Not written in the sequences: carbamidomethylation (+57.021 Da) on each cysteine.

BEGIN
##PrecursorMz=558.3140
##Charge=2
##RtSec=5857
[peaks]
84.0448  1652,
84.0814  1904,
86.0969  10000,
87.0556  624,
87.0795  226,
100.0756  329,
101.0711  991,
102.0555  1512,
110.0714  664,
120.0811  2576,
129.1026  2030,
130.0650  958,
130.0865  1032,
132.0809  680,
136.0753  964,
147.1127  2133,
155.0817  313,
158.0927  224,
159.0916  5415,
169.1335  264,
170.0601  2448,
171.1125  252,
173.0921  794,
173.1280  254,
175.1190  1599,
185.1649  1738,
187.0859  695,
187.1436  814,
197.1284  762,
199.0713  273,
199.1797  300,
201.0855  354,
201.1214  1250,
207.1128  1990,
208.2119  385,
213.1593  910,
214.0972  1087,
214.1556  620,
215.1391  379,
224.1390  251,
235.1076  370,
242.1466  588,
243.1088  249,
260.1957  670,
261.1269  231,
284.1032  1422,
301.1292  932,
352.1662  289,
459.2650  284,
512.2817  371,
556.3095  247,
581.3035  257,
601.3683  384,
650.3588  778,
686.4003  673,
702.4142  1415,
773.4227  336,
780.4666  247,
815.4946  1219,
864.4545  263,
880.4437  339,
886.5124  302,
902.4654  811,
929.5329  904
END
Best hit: WNLTNQVLK (almost certain)
Modifications: none | Monoisotopic mass: 1114.6135 Da | Precursor error: -0.0 ppm | Explained intensity: 50% | From protein: Thiamine pyrophosphokinase (TPK1, A0A674HMC1) | Position in protein: 203-211 | Organism: Taeniopygia guttata | Measured neutral mass: 1114.613 Da
Matched peaks: y1 +K at 147.1127 | y2 +L at 260.1957 | y5 +NQV at 601.3683 | y6 +T at 702.4142 | y7 +L at 815.4946 | y8 +N at 929.5329 | b2 +WN at 301.1292 | y1-H2O at 129.1026 | y1-NH3 at 130.0865 | b2-NH3 at 284.1032 | imm. Q-NH3 at 84.0448 | imm. K-NH3 at 84.0814 | imm. L/I at 86.0969 | imm. N at 87.0556 | imm. Q at 101.0711 | imm. W at 159.0916

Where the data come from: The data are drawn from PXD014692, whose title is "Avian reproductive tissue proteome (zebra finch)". Species: Taeniopygia guttata. Experimental condition: run type: fraction series; extract: RIPA buffer protein extract, SDS-PAGE in-gel tryptic digest. Protease for the digest: trypsin. How were the spectra acquired? On Q Exactive, using HCD.